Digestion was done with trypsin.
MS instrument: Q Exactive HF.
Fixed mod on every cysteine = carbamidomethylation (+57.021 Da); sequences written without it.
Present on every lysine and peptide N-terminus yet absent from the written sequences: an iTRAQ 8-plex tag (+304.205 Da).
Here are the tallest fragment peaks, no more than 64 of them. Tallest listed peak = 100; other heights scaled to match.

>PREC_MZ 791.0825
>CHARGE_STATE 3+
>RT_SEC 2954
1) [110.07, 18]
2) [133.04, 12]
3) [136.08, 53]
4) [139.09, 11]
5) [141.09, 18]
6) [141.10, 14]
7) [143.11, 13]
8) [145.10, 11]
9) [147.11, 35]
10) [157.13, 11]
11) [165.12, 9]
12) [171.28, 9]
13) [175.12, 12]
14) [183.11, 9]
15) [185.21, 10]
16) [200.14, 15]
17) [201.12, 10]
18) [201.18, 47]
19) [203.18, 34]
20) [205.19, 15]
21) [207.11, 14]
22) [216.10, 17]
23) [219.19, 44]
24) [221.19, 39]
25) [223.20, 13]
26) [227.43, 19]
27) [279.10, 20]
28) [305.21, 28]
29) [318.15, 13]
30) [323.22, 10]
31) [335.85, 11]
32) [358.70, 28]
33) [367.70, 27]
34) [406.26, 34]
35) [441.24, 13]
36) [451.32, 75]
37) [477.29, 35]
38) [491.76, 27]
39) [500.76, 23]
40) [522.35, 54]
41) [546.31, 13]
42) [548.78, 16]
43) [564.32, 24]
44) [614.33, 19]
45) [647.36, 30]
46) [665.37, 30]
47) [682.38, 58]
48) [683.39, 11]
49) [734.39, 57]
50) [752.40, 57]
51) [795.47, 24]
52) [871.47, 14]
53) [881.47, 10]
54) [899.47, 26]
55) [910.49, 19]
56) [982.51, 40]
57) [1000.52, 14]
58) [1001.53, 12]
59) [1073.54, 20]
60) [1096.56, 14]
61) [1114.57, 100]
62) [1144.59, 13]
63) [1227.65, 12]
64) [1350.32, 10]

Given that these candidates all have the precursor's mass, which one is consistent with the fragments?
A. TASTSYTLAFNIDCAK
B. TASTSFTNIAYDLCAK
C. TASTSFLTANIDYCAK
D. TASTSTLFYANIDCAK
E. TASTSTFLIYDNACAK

Answer: B (TASTSFTNIAYDLCAK). Compare the matched b and y ions: 9 for A, 15 for B, 9 for C, 9 for D and 10 for E.

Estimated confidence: high
Fragment annotation: y1 451.32; y2 522.35; y3 682.38; y4 795.47; y5 910.49; y6 1073.54; y7 1144.59; b1 406.26; b2 477.29; b3 564.32; b4 665.37; b5 752.40; b6 899.47; b7 1000.52; b8 1114.57; b9 1227.65; b3-H2O 546.31; b4-H2O 647.36; b5-H2O 734.39; b6-H2O 881.47; b7-H2O 982.51; b8-H2O 1096.56; a6 871.47; internal TN 216.10; imm C(cam) 133.04; imm Y 136.08; whole tag 305.21